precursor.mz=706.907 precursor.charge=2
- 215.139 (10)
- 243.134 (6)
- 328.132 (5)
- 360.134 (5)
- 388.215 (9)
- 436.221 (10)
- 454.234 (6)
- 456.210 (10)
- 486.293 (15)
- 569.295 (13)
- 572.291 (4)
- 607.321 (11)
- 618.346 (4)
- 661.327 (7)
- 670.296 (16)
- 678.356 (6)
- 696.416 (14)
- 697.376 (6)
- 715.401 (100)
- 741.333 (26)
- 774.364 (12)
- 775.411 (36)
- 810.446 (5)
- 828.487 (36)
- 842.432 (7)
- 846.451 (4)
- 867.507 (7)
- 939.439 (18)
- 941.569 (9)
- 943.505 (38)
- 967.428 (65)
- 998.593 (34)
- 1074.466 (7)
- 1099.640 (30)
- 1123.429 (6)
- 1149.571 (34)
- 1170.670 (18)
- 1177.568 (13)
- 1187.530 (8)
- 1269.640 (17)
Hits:
* ELATGLLPTEQLK (99%)
Elemental formula: C63H109N15O21; Calculated mass: 1411.7922 Da; Share of listed intensity explained: 40%; Precursor neutral mass: 1411.799 Da
Fragment annotation: 215.14: a(2) | 243.13: b(2) | 454.23: b(5)-H2O | 456.21: int(PTEQ) | 569.30: int(PTEQL) | 618.35: y(5) | 715.40: y(6) | 828.49: y(7) | 941.57: y(8) | 998.59: y(9) | 1099.64: y(10) | 1170.67: y(11)
Probable co-eluting peptide: RPDWDAPEPIPAPAFGAQGK, 3+, precursor 707.36. Ions: 607.32: y(6) | 670.30: b(5) | 678.36: y(7) | 741.33: b(6) | 775.41: y(8) | 846.45: y(9) | 943.51: y(10) | 967.43: b(8) | 1177.57: b(10)

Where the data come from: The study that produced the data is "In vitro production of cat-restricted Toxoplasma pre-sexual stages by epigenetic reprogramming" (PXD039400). Species listed for the study: Homo sapiens and Toxoplasma gondii RH. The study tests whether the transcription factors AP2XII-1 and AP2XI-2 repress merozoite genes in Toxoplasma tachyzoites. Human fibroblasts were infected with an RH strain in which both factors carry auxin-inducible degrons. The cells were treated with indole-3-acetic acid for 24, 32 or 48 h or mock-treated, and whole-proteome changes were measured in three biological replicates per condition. Experimental condition: strain: RH AP2XII-1 mAID / AP2XI-2 mAID; material: infected human foreskin fibroblast cells; genotype: AP2XII-1 and AP2XI-2 conditional double knockdown (auxin-inducible degron); treatment: indole-3-acetic acid (AP2 depletion); time: 48 h; medium: DMEM with 10% fetal bovine serum. The peptides come from proteins digested with trypsin. Instrument | Q Exactive HF.